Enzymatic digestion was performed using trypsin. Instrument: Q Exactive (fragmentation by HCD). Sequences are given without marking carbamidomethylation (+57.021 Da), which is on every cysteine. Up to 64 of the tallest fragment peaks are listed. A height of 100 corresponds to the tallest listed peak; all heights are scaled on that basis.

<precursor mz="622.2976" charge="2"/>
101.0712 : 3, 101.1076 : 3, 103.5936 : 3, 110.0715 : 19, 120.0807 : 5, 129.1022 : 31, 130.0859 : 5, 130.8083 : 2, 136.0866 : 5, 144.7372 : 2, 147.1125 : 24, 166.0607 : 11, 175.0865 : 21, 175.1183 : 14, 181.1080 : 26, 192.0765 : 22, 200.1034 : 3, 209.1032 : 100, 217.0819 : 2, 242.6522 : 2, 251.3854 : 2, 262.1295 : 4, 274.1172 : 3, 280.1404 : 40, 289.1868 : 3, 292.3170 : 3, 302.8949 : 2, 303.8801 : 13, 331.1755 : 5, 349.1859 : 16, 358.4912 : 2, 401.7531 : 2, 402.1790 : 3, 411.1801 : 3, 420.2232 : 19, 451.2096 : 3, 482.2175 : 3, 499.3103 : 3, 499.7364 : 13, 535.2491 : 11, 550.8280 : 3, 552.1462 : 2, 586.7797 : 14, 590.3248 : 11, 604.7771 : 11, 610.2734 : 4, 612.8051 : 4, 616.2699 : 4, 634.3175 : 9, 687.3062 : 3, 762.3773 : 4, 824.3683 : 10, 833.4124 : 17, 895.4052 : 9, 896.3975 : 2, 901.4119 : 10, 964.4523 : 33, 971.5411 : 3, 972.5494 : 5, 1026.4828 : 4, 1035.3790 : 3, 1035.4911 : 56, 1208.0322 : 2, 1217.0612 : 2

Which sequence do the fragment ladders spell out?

The neutral mass of the precursor (m/z 622.2976, 2+) is 1242.581 Da.

Reading from the C-terminal end, the y series starts at water plus a proton (19.018):
y1 147.1125: +128.0947 = K
y 349.1859: +202.0734 = a gap consistent with A + M, or D + S
y 420.2232: +71.0373 = A
y 535.2491: +115.0259 = D
y 634.3175: +99.0684 = V
y 762.3773: +128.0598 = Q
y 833.4124: +71.0351 = A
y 964.4523: +131.0399 = M
y 1035.4911: +71.0388 = A
Difference between MH+ and the last y ion: 208.10 = a gap consistent with A + H

In the b series, reading runs from the N-terminus and begins at a proton (1.007):
b2 209.1032: +208.0959 = a gap consistent with A + H
b3 280.1404: +71.0372 = A
b4 411.1801: +131.0397 = M
b5 482.2175: +71.0374 = A
b6 610.2734: +128.0559 = Q
b8 824.3683: +214.0949 = a gap consistent with D + V
b9 895.4052: +71.0369 = A
Subtract the last b ion from the whole peptide (MH+, less water): 330.17 = an open gap

From these steps alone: [gap 208.0959]AMAQVDA[gap 202.0734]K.

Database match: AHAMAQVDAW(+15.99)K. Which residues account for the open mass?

208.0959 Da is AH, whose residues add up to 208.096.
202.0734 Da is W(+15.99), whose residues add up to 202.074.
The whole peptide comes to 1242.582 Da, against 1242.581 measured.

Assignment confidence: 0.90
Annotation:
y1 147.11
y2 349.19
y3 420.22
y4 535.25
y5 634.32
y6 762.38
y7 833.41
y8 964.45
y9 1035.49
y10^2+ 586.78
b2 209.10
b3 280.14
b4 411.18
b5 482.22
b6 610.27
b8 824.37
b9 895.41
y1-H2O 129.10
y1-NH3 130.09
y2-H2O 331.18
b3-H2O 262.13
a2 181.11
internal-AQ 200.10
internal-AW(+15.99) 274.12
internal-AMAQ 402.18
immonium Q 101.07
immonium K 101.11
immonium H 110.07